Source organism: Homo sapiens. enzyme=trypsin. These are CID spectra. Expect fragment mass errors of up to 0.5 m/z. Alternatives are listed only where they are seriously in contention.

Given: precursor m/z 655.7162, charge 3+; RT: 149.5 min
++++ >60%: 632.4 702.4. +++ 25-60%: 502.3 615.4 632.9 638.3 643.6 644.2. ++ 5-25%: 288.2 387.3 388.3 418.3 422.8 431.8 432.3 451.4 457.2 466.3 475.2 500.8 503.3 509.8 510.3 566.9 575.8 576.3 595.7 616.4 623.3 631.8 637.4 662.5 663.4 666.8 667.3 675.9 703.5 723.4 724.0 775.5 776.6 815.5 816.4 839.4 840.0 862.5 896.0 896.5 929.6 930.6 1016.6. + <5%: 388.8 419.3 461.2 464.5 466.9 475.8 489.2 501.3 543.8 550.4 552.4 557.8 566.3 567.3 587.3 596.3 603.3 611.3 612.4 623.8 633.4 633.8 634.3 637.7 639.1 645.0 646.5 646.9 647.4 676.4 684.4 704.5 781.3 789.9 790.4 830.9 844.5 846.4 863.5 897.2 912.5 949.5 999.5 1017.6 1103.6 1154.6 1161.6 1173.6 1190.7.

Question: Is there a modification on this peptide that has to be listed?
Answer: Yes, it has a TMTpro tag on the N-terminus.

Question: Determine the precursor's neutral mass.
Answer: The calculation (m/z − 1.00728) × 3 returns 1964.127 Da.

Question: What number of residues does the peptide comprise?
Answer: 15 residues long.

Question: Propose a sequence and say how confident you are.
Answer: (tmtpro)-LPFLSSSNLSLDVLR
Match confidence: very strong

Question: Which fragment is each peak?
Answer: 288.2: y2; 387.3: y3; 388.3: b4++; 418.3: b1; 419.3: b1 13C; 431.8: b5++; 502.3: y4; 503.3: y4 13C; 509.8: b7-H2O++; 552.4: y10++; 566.9: b8-H2O++; 615.4: y5; 616.4: y5 13C; 632.4: b9++; 662.5: b3; 663.4: b3 13C; 675.9: b10++; 684.4: y6-H2O; 702.4: y6; 703.5: y6 13C; 723.4: b11-H2O++; 775.5: b4; 776.6: b4 13C; 815.5: y7; 816.4: y7 13C; 840.0: b13++; 844.5: b5-H2O; 862.5: b5; 863.5: b5 13C; 896.0: b14++; 929.6: y8; 930.6: y8 13C; 949.5: b6; 1016.6: y9; 1017.6: y9 13C; 1103.6: y10; 1190.7: y11